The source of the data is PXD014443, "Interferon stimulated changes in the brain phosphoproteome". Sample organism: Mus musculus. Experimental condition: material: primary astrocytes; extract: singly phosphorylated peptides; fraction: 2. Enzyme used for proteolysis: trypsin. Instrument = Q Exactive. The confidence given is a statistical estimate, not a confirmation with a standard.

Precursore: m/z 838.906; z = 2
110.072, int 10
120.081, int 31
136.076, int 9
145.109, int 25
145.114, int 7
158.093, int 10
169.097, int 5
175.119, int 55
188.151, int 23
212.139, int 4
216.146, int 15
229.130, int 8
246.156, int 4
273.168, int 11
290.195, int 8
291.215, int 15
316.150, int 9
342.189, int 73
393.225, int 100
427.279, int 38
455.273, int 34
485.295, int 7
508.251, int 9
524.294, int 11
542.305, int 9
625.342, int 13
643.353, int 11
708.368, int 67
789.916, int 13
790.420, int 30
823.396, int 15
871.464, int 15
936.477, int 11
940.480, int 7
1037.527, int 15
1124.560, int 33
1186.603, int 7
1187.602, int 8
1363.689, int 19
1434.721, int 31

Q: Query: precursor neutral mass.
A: 1675.797 Da [(m/z − 1.00728) × 2].

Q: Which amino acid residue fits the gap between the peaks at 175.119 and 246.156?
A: Subtraction gives 71.037, which matches the residue mass of alanine (A) (71.037).

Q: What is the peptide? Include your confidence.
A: (itraq4)-AGS(ph)ISTLDSLDFAR
Est. probability: 99%

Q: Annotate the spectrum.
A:
175.119  y1
246.156  y2
393.225  y3
508.251  y4
708.368  y6
823.396  y7
936.477  y8
1037.527  y9
1124.560  y10
216.146  b1
273.168  b2
158.093  y1-NH3
229.130  y2-NH3
1363.689  y13-H3PO4
342.189  b3-H3PO4
455.273  b4-H3PO4
542.305  b5-H3PO4
643.353  b6-H3PO4
871.464  b8-H3PO4
1186.603  b11-H3PO4
188.151  a1
789.916  parent-H3PO4++
316.150  int(LDS)
120.081  immonium F
145.109  tag ion
1187.602  b11-H3PO4 isotope

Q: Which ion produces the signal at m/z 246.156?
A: m/z 246.156 is assigned as y2, that is, the last 2 residues (AR), charge 1+.

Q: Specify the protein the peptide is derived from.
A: RAB11-binding protein RELCH (Relch, Q148V7), residues 178 to 191.

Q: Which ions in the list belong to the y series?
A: y1, y2, y3, y4, y6, y7, y8, y9 and y10.